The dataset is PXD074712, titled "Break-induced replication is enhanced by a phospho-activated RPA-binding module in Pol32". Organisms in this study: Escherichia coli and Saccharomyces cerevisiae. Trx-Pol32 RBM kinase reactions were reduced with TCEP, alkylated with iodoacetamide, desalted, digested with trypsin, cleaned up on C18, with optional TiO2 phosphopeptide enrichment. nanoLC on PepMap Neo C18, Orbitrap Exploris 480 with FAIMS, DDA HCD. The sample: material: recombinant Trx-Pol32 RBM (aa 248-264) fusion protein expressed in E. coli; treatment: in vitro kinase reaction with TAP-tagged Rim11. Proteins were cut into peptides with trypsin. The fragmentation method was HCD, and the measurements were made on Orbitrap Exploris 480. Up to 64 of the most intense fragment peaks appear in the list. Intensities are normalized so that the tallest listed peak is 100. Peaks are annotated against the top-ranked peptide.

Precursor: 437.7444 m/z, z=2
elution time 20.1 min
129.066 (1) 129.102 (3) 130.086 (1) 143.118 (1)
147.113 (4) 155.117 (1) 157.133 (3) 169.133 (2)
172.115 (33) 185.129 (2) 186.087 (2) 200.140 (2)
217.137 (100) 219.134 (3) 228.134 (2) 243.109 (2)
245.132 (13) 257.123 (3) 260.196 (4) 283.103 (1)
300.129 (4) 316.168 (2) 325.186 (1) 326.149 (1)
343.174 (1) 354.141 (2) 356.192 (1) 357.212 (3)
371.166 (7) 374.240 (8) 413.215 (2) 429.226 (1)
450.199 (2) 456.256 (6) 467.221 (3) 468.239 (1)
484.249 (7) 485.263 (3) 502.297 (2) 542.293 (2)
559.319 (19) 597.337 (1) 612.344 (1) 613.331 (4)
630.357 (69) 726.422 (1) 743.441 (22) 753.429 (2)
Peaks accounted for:
129.066 → int(AG)
129.102 → y_1-H2O
130.086 → y_1-NH3
147.113 → y_1
157.133 → int(LA-CO)
185.129 → int(LA)
186.087 → int(GQ)
200.140 → int(NL-CO)
217.137 → a_2
228.134 → int(NL)
243.109 → int(QN)
245.132 → b_2
257.123 → int(AGQ)
260.196 → y_2
300.129 → int(GQN)
316.168 → b_3
356.192 → int(QNL)
357.212 → y_3-NH3
371.166 → int(AGQN)
374.240 → y_3
413.215 → int(GQNL)
429.226 → precursor-NH3++
502.297 → y_4
542.293 → y_5-NH3
559.319 → y_5
613.331 → y_6-NH3
630.357 → y_6
743.441 → y_7
Peptide call: MLAGQNLK, firm
Theoretical neutral mass: 873.4742 Da | Precursor error: +0.0 ppm | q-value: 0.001 | Protein match: FKBP-type peptidyl-prolyl cis-trans isomerase SlyD (slyD, P0A9L1) | Termini: one end was not made by the enzyme